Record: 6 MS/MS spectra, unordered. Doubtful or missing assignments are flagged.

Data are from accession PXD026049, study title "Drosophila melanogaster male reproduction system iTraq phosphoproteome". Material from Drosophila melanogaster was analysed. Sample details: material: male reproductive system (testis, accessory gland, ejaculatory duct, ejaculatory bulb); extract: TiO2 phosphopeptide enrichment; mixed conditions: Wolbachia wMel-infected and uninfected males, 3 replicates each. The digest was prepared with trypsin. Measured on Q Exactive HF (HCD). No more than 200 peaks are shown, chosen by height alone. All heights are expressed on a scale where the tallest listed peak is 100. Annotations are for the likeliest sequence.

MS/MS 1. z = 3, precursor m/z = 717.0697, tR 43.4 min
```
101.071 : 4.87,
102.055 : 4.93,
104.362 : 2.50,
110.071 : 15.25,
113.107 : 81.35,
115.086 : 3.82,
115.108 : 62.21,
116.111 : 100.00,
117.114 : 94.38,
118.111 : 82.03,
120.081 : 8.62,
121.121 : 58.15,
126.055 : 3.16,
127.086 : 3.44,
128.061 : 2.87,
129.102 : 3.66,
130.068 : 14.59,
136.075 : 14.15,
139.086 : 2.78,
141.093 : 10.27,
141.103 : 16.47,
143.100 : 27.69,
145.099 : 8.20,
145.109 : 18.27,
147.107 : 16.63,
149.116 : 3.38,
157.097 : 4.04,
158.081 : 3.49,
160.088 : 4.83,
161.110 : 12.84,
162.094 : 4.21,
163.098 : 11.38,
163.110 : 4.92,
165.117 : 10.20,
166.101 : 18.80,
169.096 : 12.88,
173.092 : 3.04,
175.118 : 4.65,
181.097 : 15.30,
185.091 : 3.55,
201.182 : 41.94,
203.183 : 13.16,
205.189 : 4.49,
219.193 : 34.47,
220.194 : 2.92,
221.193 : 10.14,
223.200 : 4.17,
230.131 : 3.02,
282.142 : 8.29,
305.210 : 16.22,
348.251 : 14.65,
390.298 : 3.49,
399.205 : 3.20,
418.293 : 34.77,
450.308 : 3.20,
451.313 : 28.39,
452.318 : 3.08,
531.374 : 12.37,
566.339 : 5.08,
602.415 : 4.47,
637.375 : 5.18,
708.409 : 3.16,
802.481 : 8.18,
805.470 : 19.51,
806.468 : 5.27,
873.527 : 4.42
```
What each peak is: immonium E 102.055 | reporter ion 113.107 | reporter ion 115.108 | reporter ion 116.111 | reporter ion 117.114 | reporter ion 118.111 | reporter ion 121.121 | whole tag 305.210 | a1 390.298 | b1 418.293 | y1 451.313 | y1 iso1 452.318 | b2 531.374 | y2 566.339 | b3 602.415 | y3 637.375 | y4 708.409 | b5 802.481 | y5 805.470 | y5 iso1 806.468 | b6 873.527
Best candidate: [+304.2054]-IIAEAAN[+0.9840]GPTTPAADK[+304.2054] - 0.80 / [+304.2054]-IIAEAANGPTTPAADK[+304.2054] selected as M+1 - 0.10
The extra dalton could be deamidation or an isotope peak.

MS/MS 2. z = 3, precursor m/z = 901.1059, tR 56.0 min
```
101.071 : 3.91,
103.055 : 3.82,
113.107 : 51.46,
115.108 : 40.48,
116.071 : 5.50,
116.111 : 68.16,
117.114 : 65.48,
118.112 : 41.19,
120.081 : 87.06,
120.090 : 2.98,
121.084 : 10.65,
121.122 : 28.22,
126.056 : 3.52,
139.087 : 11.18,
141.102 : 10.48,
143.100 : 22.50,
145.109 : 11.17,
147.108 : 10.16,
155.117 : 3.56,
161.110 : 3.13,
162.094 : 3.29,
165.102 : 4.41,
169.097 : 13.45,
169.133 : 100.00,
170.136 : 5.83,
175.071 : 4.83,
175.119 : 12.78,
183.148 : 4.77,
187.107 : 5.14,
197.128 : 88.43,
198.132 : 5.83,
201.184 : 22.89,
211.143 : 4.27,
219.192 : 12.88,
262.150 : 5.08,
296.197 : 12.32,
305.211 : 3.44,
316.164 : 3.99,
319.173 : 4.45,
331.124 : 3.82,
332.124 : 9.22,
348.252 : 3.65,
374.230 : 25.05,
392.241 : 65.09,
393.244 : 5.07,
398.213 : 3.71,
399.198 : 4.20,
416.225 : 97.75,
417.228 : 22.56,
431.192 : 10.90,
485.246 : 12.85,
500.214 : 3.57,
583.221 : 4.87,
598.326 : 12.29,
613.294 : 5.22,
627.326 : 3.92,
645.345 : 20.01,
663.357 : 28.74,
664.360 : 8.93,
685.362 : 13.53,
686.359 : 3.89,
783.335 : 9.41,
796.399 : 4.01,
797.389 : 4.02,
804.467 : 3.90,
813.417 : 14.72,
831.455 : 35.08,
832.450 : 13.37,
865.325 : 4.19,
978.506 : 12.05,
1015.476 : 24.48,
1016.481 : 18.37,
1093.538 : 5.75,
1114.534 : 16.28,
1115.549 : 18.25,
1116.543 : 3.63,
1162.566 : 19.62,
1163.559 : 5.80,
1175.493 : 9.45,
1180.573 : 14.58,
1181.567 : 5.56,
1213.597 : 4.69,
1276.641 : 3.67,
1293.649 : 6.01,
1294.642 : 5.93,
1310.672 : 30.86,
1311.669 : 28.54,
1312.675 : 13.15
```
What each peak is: immonium Q 101.071 | reporter ion 113.107 | reporter ion 115.108 | reporter ion 116.111 | reporter ion 117.114 | reporter ion 118.112 | reporter ion 121.122 | PA-CO internal 141.102 | PA internal 169.097 | PV-CO internal 169.133 | PV-CO internal iso1 170.136 | SS internal 175.071 | y1 175.119 | IP-CO internal 183.148 | VS internal 187.107 | PV internal 197.128 | PV internal iso1 198.132 | IP internal 211.143 | y2 262.150 | PVV internal 296.197 | whole tag 305.211 | PAF internal 316.164 | y3 319.173 | SDQ internal 331.124 | b1 392.241 | b1 iso1 393.244 | y4-H2O 398.213 | y4-NH3 399.198 | y4 416.225 | y4 iso1 417.228 | PAFN[+0.9840] internal 431.192 | y5-H3PO4 485.246 | y5 583.221 | y6-H3PO4 598.326 | b4-H2O 645.345 | b4 663.357 | b4 iso1 664.360 | y7-H3PO4 685.362 | y7-H3PO4 iso1 686.359 | y7 783.335 | y8-H3PO4 813.417 | b6 831.455 | b7 978.506 | y10-H3PO4 1015.476 | y10-H3PO4 iso1 1016.481 | b8 1093.538 | y11-H3PO4 1114.534 | b9-H2O 1162.566 | b9-H2O iso1 1163.559 | b9 1180.573 | b9 iso1 1181.567 | y12-H3PO4 1213.597 | b10-NH3 1276.641 | b10 1293.649 | b10 iso1 1294.642 | y13-H3PO4 1310.672 | y13-H3PO4 iso1 1311.669 | y13-H3PO4 iso2 1312.675
Best candidate: [+304.2054]-SPSSPAFN[+0.9840]SIPVVSDQSLS[+79.9663]PGSR - 0.90
Mods: an iTRAQ 8-plex tag on the N-terminus, deamidation on N8 and phosphorylation on S19 | Chemical formula: C106[13C]7H182N30[15N]O43P | Matched intensity: 78% | Order taken from the database: P2-S4, P5-A6, P11-Q16, S17-L18

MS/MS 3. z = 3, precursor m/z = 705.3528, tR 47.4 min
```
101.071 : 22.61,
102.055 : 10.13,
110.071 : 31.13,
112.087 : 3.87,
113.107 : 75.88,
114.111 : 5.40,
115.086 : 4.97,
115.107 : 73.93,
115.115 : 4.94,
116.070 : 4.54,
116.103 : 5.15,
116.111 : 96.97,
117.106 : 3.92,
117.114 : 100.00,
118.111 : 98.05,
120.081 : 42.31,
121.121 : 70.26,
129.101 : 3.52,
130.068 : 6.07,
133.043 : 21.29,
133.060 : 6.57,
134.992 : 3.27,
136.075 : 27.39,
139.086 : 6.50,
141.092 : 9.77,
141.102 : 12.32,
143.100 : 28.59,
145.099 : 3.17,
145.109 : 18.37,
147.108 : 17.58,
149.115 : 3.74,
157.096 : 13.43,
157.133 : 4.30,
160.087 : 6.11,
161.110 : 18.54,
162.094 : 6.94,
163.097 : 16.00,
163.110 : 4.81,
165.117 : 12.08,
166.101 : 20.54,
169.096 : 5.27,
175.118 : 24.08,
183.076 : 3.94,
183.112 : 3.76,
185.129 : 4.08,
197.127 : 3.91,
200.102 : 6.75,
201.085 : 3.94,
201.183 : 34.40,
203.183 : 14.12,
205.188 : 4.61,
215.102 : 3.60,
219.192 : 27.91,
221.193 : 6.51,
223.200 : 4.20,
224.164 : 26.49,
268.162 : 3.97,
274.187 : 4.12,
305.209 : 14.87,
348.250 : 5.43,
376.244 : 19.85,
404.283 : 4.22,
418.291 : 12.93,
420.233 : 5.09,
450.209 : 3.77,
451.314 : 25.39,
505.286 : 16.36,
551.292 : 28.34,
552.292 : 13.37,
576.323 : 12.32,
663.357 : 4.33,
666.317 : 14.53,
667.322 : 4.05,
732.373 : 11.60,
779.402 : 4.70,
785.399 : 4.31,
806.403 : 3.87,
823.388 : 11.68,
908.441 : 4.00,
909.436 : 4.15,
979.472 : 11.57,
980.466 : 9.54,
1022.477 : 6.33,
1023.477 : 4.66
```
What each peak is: immonium Q 101.071 | immonium E 102.055 | immonium R-NH3 112.087 | reporter ion 113.107 | reporter ion 114.111 | reporter ion 115.107 | reporter ion 115.115 | reporter ion 116.103 | reporter ion 116.111 | reporter ion 117.106 | reporter ion 117.114 | reporter ion 118.111 | reporter ion 121.121 | immonium C(cam) 133.043 | immonium Y 136.075 | y1 175.118 | y2 274.187 | whole tag 305.209 | a1 348.250 | b1 376.244 | b2 505.286 | y4 551.292 | y4 iso1 552.292 | b3 576.323 | b4 663.357 | y5 666.317 | y5 iso1 667.322 | y6 779.402 | b5 823.388 | y7 908.441 | y8 979.472 | b7 1022.477 | b7 iso1 1023.477
Best candidate: [+304.2054]-AEASC[+57.0215]AQLAELN[+0.9840]NYVR - 0.95
Mods: an iTRAQ 8-plex tag on the N-terminus, carbamidomethylation on C5 and deamidation on N12 | Chemical formula: C82[13C]7H144N25[15N]O31S | Matched intensity: 60% | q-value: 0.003 | Order taken from the database: A6-Q7, N13-Y14

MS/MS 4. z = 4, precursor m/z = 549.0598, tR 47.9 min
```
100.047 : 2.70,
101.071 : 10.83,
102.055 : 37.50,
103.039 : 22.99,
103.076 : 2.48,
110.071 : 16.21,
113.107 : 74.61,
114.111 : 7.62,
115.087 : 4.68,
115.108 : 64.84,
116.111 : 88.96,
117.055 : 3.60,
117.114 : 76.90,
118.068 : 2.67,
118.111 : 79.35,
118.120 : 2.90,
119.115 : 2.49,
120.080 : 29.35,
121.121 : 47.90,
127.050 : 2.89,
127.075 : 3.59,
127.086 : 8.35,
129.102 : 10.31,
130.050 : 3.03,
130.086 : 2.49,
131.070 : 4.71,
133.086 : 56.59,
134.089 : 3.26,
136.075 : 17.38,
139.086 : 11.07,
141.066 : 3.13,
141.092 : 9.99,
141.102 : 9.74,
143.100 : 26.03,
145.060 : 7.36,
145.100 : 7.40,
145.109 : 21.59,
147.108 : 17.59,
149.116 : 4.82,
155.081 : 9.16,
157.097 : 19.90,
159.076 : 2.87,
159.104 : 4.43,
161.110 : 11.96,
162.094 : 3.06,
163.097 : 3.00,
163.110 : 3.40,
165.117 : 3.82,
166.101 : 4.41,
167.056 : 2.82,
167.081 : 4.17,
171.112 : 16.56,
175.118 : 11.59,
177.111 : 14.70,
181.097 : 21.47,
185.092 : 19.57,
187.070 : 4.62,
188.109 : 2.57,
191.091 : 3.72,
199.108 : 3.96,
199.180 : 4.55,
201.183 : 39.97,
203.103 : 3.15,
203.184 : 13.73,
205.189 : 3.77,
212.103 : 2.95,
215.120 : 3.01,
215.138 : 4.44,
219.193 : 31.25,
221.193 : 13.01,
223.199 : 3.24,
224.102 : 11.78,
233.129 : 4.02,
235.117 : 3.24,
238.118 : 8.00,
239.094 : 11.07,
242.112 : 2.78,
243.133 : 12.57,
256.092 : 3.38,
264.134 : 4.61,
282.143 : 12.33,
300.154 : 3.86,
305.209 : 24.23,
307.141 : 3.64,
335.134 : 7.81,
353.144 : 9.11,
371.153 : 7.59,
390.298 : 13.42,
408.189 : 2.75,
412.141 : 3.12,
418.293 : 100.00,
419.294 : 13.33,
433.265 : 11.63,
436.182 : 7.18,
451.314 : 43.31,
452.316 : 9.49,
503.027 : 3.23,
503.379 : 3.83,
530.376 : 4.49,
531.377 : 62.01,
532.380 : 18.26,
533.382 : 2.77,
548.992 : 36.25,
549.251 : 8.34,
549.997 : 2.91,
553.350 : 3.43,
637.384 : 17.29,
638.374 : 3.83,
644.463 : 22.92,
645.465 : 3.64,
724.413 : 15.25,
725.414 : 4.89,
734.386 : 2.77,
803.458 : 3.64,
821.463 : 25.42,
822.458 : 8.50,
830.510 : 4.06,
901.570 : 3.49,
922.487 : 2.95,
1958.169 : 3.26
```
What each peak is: immonium E 102.055 | reporter ion 113.107 | reporter ion 114.111 | reporter ion 115.108 | reporter ion 116.111 | reporter ion 117.114 | reporter ion 118.111 | reporter ion 118.120 | reporter ion 119.115 | reporter ion 121.121 | PSG-H2O internal 224.102 | PSG internal 242.112 | LEG-H2O internal 282.143 | LEG internal 300.154 | whole tag 305.209 | N[+0.9840]GPT internal 371.153 | a1 390.298 | b1 418.293 | b1 iso1 419.294 | y1 451.314 | y1 iso1 452.316 | a2 503.379 | b2 531.377 | b2 iso1 532.380 | b2 iso2 533.382 | y3 637.384 | b3 644.463 | b3 iso1 645.465 | y4 724.413 | y4 iso1 725.414 | y5-H2O 803.458 | y5 821.463 | b5 830.510 | b6 901.570
Best candidate: [+304.2054]-LILEGAN[+0.9840]GPTTPSGEK[+304.2054] - 0.80 / [+304.2054]-LILEGANGPTTPSGEK[+304.2054] selected as M+1 - 0.10
The extra dalton could be deamidation or an isotope peak.

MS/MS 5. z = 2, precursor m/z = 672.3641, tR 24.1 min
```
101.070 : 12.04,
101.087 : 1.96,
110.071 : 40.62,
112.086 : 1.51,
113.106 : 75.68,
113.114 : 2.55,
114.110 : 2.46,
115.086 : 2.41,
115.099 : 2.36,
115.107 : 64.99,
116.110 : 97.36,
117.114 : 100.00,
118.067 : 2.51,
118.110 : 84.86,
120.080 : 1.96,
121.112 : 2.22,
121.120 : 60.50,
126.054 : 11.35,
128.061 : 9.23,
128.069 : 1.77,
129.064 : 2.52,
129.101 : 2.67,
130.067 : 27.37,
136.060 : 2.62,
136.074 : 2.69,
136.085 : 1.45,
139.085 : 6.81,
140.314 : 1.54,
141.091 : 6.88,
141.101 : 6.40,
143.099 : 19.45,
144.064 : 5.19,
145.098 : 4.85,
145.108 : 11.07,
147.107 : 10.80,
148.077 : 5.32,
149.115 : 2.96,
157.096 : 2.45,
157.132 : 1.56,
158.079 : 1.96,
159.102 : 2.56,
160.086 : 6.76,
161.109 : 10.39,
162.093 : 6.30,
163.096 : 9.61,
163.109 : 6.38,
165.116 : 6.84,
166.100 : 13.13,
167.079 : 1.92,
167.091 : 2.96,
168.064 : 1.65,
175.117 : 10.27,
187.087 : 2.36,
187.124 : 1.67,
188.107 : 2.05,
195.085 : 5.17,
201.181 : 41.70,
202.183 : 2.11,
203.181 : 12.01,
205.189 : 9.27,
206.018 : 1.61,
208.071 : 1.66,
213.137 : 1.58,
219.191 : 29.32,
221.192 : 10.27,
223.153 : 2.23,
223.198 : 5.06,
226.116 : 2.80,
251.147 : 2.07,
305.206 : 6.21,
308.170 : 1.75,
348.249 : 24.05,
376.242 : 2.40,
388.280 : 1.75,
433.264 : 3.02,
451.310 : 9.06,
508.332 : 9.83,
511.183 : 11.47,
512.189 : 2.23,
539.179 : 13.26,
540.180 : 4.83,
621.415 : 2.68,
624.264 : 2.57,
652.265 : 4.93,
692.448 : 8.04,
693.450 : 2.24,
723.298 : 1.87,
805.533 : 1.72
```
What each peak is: immonium H 110.071 | reporter ion 113.106 | reporter ion 113.114 | reporter ion 114.110 | reporter ion 115.107 | reporter ion 116.110 | reporter ion 117.114 | reporter ion 118.110 | reporter ion 121.112 | reporter ion 121.120 | whole tag 305.206 | y1 451.310 | y2 508.332 | a5 511.183 | a5 iso1 512.189 | b5 539.179 | b5 iso1 540.180 | y3 621.415 | a6 624.264 | b6 652.265 | y4 692.448 | y4 iso1 693.450 | b7 723.298 | y5 805.533
Best candidate: DNDGHLALGK[+304.2054] - 0.75

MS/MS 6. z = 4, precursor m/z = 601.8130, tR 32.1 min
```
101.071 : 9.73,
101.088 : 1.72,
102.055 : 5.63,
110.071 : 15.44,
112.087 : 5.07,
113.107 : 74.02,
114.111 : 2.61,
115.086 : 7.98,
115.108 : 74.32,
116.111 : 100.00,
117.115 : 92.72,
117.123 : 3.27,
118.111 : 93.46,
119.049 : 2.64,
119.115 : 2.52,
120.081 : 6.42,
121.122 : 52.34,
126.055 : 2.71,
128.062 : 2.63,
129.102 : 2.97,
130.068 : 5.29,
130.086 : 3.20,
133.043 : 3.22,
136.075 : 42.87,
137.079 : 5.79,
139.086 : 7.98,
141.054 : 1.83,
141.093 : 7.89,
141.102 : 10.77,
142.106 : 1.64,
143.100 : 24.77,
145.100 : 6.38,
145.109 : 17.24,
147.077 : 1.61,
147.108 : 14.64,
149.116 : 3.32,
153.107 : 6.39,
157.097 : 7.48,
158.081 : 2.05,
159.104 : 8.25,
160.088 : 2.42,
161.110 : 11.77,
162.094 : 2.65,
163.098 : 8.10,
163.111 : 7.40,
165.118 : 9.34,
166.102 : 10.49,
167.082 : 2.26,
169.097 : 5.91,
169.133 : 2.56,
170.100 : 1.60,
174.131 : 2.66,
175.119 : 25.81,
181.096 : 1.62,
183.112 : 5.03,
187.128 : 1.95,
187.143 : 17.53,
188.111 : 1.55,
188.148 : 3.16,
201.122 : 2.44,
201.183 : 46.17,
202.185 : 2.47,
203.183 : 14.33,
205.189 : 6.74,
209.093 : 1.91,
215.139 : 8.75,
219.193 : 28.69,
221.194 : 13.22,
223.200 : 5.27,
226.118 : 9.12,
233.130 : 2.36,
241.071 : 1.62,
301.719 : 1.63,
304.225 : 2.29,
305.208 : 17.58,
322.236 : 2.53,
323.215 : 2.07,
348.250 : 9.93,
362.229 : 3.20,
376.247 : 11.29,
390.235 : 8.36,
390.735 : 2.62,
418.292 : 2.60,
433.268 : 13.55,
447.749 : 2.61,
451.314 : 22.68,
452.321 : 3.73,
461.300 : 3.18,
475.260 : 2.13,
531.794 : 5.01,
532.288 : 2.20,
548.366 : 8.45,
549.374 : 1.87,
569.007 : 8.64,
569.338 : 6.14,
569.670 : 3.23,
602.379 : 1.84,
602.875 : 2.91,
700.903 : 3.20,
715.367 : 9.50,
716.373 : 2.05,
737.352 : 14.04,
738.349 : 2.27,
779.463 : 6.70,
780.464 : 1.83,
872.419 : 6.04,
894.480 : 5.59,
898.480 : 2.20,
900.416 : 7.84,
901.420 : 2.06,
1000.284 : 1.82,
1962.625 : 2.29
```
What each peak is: no ion series assigned
Best candidate: none found